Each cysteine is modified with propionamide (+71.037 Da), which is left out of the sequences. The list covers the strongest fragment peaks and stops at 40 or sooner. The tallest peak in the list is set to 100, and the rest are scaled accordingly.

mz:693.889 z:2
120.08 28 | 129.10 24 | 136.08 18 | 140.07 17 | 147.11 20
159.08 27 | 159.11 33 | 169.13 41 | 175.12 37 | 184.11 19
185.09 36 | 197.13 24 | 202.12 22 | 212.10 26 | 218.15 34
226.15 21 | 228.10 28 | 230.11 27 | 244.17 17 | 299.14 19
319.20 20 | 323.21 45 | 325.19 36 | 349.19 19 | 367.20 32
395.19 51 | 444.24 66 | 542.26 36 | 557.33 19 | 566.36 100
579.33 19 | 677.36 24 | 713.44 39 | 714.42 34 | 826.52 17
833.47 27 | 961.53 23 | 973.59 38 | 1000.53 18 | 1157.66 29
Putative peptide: QTPVQYLLPEAK
ID confidence: 90%
Chemical formula: C64H103N15O19
Intensity explained: 35%
Backbone bonds with an ion: 7 of 11
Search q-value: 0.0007
Protein: protein-serine/threonine phosphatase (CTDSP1, E1BDE3)
Precursor neutral mass: 1385.763 Da
Order not fixed by the main ion series: Q1-T2, P3-V4, Y6-L7, P9-E10
Ions assigned: y1-H2O+ at 129.10 | immonium Y at 136.08 | y1+ at 147.11 | a2+ at 202.12 | b2-H2O+ at 212.10 | y2+ at 218.15 | b2+ at 230.11 | internal-PVQ at 325.19 | y4+ at 444.24 | y5+ at 557.33 | y10++ at 579.33 | internal-PVQYLL at 714.42 | y7+ at 833.47 | y8+ at 961.53 | y10+ at 1157.66
Looks chimeric with: EPSVFIFPPKPK (2+, m/z 693.39): y2+ at 244.17 | y5+ at 566.36 | y6+ at 713.44 | y7+ at 826.52 | y8+ at 973.59

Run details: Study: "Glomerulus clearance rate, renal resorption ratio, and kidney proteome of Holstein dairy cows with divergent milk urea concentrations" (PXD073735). The biological material was derived from Bos taurus. Sample conditions: strain: German Holstein; material: kidney cortex and medulla; medium: total mixed ration, 15% crude protein. Cleavage enzyme: trypsin. Spectra were acquired on Q Exactive HF.